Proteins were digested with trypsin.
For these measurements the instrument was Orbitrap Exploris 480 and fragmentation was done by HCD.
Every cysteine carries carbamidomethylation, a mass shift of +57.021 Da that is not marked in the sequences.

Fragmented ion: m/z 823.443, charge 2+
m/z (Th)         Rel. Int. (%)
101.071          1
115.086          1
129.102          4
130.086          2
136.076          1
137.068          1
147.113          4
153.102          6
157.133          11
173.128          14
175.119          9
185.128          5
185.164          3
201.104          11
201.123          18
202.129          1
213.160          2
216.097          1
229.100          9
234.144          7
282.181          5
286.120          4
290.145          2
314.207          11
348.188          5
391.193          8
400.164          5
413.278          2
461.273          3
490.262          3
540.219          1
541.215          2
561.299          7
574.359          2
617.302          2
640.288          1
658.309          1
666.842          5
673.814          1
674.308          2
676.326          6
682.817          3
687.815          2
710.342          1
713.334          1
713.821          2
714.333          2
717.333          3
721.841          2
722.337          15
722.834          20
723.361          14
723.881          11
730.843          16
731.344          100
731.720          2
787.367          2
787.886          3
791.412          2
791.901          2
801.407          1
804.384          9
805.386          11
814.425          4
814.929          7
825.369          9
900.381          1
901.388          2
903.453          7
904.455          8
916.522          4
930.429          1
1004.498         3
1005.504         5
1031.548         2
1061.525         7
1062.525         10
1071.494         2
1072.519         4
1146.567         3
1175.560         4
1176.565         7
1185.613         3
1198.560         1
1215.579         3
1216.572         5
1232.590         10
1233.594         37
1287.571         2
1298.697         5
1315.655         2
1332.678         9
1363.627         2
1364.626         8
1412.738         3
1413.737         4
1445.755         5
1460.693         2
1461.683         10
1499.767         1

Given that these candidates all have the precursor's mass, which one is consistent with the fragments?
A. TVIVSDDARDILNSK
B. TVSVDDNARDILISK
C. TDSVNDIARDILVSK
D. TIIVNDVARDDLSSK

A, sequence TVIVSDDARDILNSK. The matched b and y ions number 22 for A, 6 for B, 4 for C and 4 for D.

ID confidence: 99%
Fragment matches: 129.102 y1-H2O | 130.086 y1-NH3 | 147.113 y1 | 173.128 a2 | 201.123 b2 | 234.144 y2 | 314.207 b3 | 348.188 y3 | 413.278 b4 | 461.273 y4 | 574.359 y5 | 617.302 y11^2 | 666.842 y12^2 | 801.407 b8 | 814.425 precursor-H2O^2 | 814.929 precursor-NH3^2 | 916.522 y8 | 1031.548 y9 | 1072.519 b10 | 1146.567 y10 | 1185.613 b11 | 1216.572 y11-NH3 | 1233.594 y11 | 1298.697 b12 | 1315.655 y12-NH3 | 1332.678 y12 | 1412.738 b13 | 1413.737 b13 13C | 1445.755 y13 | 1499.767 b14
Probably mixed in: ALPMGNGTVQDAVTDR [z=2] - 175.119 y1 | 185.128 b2 | 282.181 b3 | 290.145 y2 | 391.193 y3 | 490.262 y4 | 561.299 y5 | 676.326 y6 | 804.384 y7 | 903.453 y8 | 1004.498 y9 | 1061.525 y10 | 1175.560 y11 | 1232.590 y12 | 1363.627 y13